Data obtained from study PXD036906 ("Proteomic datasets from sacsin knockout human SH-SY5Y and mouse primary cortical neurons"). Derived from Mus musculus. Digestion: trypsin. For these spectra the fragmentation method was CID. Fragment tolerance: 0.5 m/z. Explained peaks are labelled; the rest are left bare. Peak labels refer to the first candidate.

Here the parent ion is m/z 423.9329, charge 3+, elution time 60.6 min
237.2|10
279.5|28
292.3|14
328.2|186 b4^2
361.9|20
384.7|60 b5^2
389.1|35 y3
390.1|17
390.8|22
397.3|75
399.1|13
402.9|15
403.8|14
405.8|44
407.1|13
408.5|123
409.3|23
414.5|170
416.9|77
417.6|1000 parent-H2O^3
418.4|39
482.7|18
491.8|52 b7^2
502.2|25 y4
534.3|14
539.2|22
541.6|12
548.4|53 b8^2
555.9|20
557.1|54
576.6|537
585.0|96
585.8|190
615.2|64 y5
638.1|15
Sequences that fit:
1. [TMT6plex]-RPGDLITLR	firm, 98%
Mods: a TMT 6/10/11-plex tag on the N-terminus | Precursor mass error: +0.1 ppm | Matched intensity: 47% | Protein: Four-jointed box protein 1 (Fjx1, Q8BQB4) | Protein's organism: Mus musculus | Residues the ladder does not order: R1-D4